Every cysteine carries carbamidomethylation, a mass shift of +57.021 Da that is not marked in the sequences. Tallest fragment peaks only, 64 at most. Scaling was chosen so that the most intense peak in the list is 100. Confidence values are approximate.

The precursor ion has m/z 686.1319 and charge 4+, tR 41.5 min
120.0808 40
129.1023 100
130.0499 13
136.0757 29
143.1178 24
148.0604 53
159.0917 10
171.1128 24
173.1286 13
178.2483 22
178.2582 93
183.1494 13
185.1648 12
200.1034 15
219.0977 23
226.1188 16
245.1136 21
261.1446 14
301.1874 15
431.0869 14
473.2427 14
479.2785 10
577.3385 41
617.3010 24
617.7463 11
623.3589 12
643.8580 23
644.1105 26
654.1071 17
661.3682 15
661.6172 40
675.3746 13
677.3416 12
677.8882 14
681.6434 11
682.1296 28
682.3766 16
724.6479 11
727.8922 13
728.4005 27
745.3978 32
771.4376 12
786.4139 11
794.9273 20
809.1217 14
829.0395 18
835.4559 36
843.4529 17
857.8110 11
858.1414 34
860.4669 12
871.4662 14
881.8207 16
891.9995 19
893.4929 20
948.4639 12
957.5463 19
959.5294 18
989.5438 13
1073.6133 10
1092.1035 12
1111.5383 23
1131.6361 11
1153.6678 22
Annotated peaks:
y(1): 148.0604
y(10)²⁺: 577.3385
F immonium: 120.0808
y(14)²⁺: 835.4559
y(22)³⁺ M+1: 858.1414
y(6): 745.3978
b(2): 171.1128
y(5): 617.3010
a(2): 143.1178
y(2): 219.0977
y(10): 1153.6678
b(14)²⁺: 794.9273
y(15)²⁺: 891.9995
y(8): 957.5463
b(9): 959.5294
b(15)²⁺: 843.4529
int(KTA): 301.1874
b(6): 661.3682
y(1)-H2O: 130.0499
y(12)²⁺: 727.8922
b(8): 860.4669
y(22)³⁺: 857.8110
b(14)-NH3²⁺: 786.4139
y(8)²⁺: 479.2785
W immonium: 159.0917
Putative peptide: VAFNKTAQVLSKWDPVVLKNRQAE
Conf.: 99%
Mods: none
Chemical formula: C124H201N35O35
Monoisotopic mass: 2740.5024 Da
Error: -1.4 ppm
Share of listed intensity explained: 41%
Cleavages seen: 13 of 23
Protein match: U3 small nucleolar RNA-associated protein 14 homolog A (UTP14A, Q9BVJ6)
Order taken from the database: V1-A2, F3-T6, A7-Q8, S11-K12, W13-D14, V17-L18, N20-Q22

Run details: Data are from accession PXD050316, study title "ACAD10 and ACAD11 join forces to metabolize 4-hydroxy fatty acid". Species: Homo sapiens. The protease here was Glu-C. Instrument = Orbitrap Fusion Lumos; fragmentation = HCD.